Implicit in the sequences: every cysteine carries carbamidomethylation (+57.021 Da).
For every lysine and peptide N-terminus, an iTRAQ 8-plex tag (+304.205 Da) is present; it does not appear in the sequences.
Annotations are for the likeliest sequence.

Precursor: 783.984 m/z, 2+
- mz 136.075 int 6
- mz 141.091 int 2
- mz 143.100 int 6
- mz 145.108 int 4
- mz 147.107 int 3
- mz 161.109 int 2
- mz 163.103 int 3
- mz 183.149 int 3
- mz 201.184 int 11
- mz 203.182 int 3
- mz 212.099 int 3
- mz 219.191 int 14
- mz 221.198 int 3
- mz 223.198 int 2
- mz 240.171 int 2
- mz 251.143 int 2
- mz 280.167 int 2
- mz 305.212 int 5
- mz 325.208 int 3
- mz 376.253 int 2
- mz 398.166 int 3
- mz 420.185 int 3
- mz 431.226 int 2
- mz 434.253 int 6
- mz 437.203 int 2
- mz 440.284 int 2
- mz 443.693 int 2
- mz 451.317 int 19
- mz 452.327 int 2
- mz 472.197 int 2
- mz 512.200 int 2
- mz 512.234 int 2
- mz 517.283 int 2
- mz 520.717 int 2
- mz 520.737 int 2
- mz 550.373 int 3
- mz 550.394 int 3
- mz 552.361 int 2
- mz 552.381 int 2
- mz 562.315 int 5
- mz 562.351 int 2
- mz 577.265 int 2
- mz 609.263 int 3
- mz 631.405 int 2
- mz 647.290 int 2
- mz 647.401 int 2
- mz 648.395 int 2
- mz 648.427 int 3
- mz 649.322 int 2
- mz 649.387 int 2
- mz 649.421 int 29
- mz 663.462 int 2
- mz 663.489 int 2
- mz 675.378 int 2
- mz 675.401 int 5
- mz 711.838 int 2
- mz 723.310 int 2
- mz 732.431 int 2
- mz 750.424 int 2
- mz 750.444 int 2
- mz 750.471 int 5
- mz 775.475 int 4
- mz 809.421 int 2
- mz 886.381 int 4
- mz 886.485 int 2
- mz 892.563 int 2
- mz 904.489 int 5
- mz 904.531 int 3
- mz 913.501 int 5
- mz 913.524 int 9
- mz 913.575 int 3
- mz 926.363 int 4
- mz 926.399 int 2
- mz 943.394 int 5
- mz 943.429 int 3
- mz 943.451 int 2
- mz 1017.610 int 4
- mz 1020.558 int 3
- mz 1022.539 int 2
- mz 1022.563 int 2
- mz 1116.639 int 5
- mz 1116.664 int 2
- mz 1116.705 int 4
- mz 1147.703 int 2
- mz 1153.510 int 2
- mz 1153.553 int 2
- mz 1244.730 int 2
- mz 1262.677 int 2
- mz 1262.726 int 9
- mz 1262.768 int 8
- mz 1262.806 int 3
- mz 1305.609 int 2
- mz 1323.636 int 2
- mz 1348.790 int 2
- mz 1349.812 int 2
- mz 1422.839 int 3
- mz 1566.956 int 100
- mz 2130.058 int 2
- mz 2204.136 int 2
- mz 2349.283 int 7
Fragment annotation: 451.317 y1 +K; 550.394 y2 +V; 663.462 y3 +L; 892.563 y5 +TQ; 434.253 b1 +E; 562.315 b2 +Q; 675.401 b3 +L; 904.489 b5 +TQ; 1116.664 b7 +LV; 1116.705 y7-NH3; 886.485 b5-H2O; 647.401 a3; 775.475 p-NH3^2+; 1566.956 p; 305.212 whole tag
Sequences that fit:
1. EQLTQLVK	90%
Modified residues: only the fixed ones
Molecular formula: C56[13C]14H123N17[15N]2O20
Calculated mass: 1565.9602 Da

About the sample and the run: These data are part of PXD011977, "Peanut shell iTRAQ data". This one is from Arachis hypogaea. The sample: run type: fraction series; material: shell; extract: high-pH reversed-phase peptide fraction; itraq channels: mixed treatment conditions. The protein sample was treated with trypsin for digestion. The mass spectrometer used for acquisition was TripleTOF 5600.